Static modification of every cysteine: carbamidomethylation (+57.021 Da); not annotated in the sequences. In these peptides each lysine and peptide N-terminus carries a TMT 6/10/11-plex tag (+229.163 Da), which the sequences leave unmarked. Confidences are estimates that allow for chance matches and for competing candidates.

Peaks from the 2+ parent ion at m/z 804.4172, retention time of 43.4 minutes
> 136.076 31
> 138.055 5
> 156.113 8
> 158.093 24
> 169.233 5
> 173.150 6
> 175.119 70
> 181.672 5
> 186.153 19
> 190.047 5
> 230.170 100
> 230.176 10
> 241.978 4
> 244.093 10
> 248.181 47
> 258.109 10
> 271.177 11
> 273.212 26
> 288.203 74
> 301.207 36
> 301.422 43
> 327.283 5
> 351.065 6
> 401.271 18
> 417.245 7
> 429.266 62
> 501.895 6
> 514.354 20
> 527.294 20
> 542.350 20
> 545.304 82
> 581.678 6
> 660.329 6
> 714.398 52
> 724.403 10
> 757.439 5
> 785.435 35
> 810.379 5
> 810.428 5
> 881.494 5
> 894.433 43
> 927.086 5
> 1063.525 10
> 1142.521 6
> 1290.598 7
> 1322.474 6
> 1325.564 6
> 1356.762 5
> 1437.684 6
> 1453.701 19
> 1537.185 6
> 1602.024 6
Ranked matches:
#1 AQLGDAYDQEIR: very strong
Monoisotopic mass: 1606.8154 Da
Bond coverage: 10 of 11
Source protein: Neurofilament medium polypeptide (Nefm, P08553)
Peptide ends: one end was not made by the enzyme
Order not fixed by the main ion series: G4-D5
What each peak is:
> 136.076 31 [imm Y]
> 138.055 5 [unknown]
> 156.113 8 [unknown]
> 158.093 24 [y1-17]
> 169.233 5 [unknown]
> 173.150 6 [unknown]
> 175.119 70 [y1]
> 181.672 5 [unknown]
> 186.153 19 [unknown]
> 190.047 5 [unknown]
> 230.170 100 [intact tag]
> 230.176 10 [unknown]
> 241.978 4 [unknown]
> 244.093 10 [internal-DQ]
> 248.181 47 [unknown]
> 258.109 10 [internal-QE]
> 271.177 11 [y2-17]
> 273.212 26 [a1]
> 288.203 74 [y2]
> 301.207 36 [b1]
> 301.422 43 [unknown]
> 327.283 5 [unknown]
> 351.065 6 [unknown]
> 401.271 18 [a2]
> 417.245 7 [y3]
> 429.266 62 [b2]
> 501.895 6 [unknown]
> 514.354 20 [a3]
> 527.294 20 [y4-18]
> 542.350 20 [b3]
> 545.304 82 [y4]
> 581.678 6 [unknown]
> 660.329 6 [y5]
> 714.398 52 [b5]
> 724.403 10 [unknown]
> 757.439 5 [a6]
> 785.435 35 [b6]
> 810.379 5 [unknown]
> 810.428 5 [unknown]
> 881.494 5 [unknown]
> 894.433 43 [y7]
> 927.086 5 [unknown]
> 1063.525 10 [b8]
> 1142.521 6 [unknown]
> 1290.598 7 [y11-17]
> 1322.474 6 [unknown]
> 1325.564 6 [unknown]
> 1356.762 5 [unknown]
> 1437.684 6 [unknown]
> 1453.701 19 [unknown]
> 1537.185 6 [unknown]
> 1602.024 6 [unknown]

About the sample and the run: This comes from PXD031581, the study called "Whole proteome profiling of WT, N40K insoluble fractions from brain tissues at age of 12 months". Sampled organism(s): Mus musculus. Conditions of this sample: run type: fraction series; material: hippocampus; time: 12 months of age; extract: RIPA-insoluble fraction (8 M urea, 2% SDS); tmt mix: wild type and N40K transgenic; fraction: 25. The protease here was trypsin. MS2 spectra: HCD, acquired on Q Exactive HF.